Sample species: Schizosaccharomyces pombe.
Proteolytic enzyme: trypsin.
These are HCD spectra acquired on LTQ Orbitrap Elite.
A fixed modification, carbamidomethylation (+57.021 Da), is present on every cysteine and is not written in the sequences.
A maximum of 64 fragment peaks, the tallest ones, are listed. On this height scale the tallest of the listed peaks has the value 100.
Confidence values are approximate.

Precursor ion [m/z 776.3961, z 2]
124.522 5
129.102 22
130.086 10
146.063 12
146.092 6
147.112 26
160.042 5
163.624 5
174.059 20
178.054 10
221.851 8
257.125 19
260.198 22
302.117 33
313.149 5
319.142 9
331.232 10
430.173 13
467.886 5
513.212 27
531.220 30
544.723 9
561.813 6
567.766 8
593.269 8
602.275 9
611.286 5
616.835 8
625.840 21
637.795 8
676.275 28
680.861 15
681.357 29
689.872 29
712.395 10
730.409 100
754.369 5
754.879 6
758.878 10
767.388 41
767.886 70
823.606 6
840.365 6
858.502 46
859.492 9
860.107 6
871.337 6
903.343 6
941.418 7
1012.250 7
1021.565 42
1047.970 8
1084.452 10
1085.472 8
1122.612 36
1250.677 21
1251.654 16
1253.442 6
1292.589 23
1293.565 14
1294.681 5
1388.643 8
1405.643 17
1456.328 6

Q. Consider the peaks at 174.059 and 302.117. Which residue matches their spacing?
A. Gap: 128.058 | Match: glutamine (Q) | Residue mass: 128.059

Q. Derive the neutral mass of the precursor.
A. 1550.778 Da, from (m/z − 1.00728) × 2.

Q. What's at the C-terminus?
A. Lysine, written K.

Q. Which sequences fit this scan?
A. [+42.0106]-MQQTYKPNTSALK [0.99]

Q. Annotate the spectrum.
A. 730.409 is y7 | 767.886 is p-NH3²⁺ | 858.502 is y8 | 1021.565 is y9 | 767.388 is p-H2O²⁺ | 1122.612 is y10 | 302.117 is b2 | 531.220 is b4 | 689.872 is y12²⁺ | 681.357 is y12-NH3²⁺ | 676.275 is b5-H2O | 513.212 is b4-H2O | 147.112 is y1 | 1292.589 is b11 | 260.198 is y2 | 129.102 is y1-H2O | 1250.677 is y11 | 625.840 is y11²⁺ | 174.059 is b1 | 257.125 is internal-QQ | 680.861 is y12-H2O²⁺ | 430.173 is b3 | 146.063 is a1 | 130.086 is y1-NH3 | 331.232 is y3 | 712.395 is y7-H2O | 602.275 is b10-H2O²⁺ | 567.766 is b9²⁺ | 637.795 is b11-H2O²⁺ | 616.835 is y11-H2O²⁺ | 1388.643 is b12-NH3 | 561.813 is y10²⁺ | 611.286 is b10²⁺ | 313.149 is internal-PNT

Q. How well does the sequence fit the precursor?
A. Error +0.9 ppm vs. calculated m/z 776.3954.

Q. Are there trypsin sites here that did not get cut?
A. No site was missed.

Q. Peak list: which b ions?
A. b1, b2, b3, b4, b9, b10 and b11.